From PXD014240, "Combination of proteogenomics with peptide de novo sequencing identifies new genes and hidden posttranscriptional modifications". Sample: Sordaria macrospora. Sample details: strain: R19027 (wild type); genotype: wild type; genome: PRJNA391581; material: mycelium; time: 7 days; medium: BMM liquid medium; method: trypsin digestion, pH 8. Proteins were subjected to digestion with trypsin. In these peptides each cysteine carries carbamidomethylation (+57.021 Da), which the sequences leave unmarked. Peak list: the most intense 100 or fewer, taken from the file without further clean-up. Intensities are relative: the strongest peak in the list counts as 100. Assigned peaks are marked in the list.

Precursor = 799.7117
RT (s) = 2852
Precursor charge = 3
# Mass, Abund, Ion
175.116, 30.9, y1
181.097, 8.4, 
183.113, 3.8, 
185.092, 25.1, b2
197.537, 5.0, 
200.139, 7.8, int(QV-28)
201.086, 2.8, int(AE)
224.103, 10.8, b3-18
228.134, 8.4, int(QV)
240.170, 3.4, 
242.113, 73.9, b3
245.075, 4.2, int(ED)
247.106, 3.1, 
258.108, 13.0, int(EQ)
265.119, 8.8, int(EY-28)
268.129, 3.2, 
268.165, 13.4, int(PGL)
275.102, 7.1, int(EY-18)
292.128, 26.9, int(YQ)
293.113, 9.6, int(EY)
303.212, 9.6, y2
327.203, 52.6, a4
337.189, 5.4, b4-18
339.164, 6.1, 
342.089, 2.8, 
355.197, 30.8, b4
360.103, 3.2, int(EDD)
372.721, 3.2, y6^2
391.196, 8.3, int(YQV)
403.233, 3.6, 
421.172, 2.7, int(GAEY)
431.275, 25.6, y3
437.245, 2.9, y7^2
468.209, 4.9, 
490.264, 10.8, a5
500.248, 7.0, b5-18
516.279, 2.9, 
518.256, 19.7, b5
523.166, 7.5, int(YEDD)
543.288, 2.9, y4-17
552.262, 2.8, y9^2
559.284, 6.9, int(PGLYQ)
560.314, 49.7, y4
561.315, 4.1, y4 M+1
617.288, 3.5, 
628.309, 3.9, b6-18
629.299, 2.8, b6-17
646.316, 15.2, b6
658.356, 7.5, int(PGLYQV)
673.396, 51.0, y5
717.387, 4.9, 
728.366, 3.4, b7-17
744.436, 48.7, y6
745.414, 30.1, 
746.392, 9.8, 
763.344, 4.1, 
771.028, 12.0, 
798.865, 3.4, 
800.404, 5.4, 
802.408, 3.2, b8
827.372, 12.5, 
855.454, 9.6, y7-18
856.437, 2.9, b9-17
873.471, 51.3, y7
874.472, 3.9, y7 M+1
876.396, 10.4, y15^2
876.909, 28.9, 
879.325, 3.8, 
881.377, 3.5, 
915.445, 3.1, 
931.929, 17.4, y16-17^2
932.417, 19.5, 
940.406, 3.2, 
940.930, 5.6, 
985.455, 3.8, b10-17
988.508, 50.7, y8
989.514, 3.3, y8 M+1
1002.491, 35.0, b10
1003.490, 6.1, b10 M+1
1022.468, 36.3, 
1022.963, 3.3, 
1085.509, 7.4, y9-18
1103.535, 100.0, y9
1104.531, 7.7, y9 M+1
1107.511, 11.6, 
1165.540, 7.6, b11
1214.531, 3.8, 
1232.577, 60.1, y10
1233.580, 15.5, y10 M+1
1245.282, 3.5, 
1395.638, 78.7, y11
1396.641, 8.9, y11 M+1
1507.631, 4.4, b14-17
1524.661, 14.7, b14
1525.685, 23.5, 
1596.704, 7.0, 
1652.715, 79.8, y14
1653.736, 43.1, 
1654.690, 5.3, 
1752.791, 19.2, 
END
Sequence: SPGLYQVGAEYEDDEALEQKR - 0.99
Mods: none
Calculated monoisotopic mass: 2396.1132 Da
Precursor mass error: +0.0 ppm
Bonds covered: 18 of 20
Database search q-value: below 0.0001
Protein's organism: Sordaria macrospora
Neutral mass: 2396.113 Da
Stretches of unproven order: S1-P2, A9-E10